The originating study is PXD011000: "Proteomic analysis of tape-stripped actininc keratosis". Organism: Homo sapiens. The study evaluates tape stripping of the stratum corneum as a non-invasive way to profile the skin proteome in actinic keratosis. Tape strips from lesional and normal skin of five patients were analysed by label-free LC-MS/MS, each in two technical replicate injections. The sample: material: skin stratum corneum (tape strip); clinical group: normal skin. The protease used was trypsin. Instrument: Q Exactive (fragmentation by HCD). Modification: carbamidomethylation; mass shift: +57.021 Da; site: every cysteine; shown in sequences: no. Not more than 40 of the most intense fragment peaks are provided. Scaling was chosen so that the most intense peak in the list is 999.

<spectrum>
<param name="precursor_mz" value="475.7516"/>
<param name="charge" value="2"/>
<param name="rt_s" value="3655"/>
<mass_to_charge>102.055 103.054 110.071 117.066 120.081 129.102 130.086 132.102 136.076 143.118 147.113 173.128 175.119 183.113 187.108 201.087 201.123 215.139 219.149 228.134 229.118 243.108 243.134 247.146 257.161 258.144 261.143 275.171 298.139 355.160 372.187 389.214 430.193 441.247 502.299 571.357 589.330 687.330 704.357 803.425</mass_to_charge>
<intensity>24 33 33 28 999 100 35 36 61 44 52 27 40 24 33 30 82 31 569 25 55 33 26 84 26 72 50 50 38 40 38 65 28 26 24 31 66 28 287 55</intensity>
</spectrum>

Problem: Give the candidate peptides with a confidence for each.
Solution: FVDSLNQK [99%]

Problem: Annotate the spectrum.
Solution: imm F = 120.081 | y1-H2O = 129.102 | y1-NH3 = 130.086 | y1 = 147.113 | int SL-CO = 173.128 | int SL-H2O = 183.113 | int SL = 201.123 | a2 = 219.149 | int LN = 228.134 | int NQ = 243.108 | b2 = 247.146 | y2-H2O = 257.161 | y2-NH3 = 258.144 | y2 = 275.171 | y3-NH3 = 372.187 | y3 = 389.214 | int DSLN = 430.193 | y4 = 502.299 | y5 = 589.330 | y6-NH3 = 687.330 | y6 = 704.357 | y7 = 803.425

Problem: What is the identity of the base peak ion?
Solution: The ion imm F gives the peak at m/z 120.081; it corresponds to the immonium ion of phenylalanine.

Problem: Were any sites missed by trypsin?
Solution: No missed sites.